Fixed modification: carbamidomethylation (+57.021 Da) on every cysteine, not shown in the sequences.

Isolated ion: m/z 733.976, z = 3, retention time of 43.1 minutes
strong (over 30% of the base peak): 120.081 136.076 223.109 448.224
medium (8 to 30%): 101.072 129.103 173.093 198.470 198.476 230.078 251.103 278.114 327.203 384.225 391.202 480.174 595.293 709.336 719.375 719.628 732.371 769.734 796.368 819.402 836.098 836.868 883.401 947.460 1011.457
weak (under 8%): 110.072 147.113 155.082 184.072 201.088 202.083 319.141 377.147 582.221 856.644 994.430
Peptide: SYNDFGNYNNQSSNFGPM(ox)K, very strong
Monoisotopic mass: 2198.8963 Da; Measured neutral mass: 2198.906 Da
Marked peaks: 147.113 is y1, 391.202 is y3, 448.224 is y4, 595.293 is y5, 709.336 is y6, 796.368 is y7, 883.401 is y8, 1011.457 is y9, 251.103 is b2, 480.174 is b4, 129.103 is y1-H2O, 327.203 is y3-CH4SO, 384.225 is y4-CH4SO, 732.371 is y7-CH4SO, 819.402 is y8-CH4SO, 947.460 is y9-CH4SO, 994.430 is y9-NH3, 223.109 is a2, 155.082 is internal GP, 184.072 is internal SN-H2O, 202.083 is internal SN, 230.078 is internal ND, 278.114 is internal YN, 319.141 is internal FGN, 377.147 is internal NDF, 101.072 is immonium Q, 120.081 is immonium F, 136.076 is immonium Y

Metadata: The sample material stems from Homo sapiens. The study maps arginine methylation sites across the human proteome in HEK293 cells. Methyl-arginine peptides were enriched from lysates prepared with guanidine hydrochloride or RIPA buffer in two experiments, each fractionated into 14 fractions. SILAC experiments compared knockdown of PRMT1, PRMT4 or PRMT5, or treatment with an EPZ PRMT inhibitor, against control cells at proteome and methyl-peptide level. Conditions of this sample: strain: HEK293; material: cells; fraction: 13. Spectra were acquired by HCD fragmentation.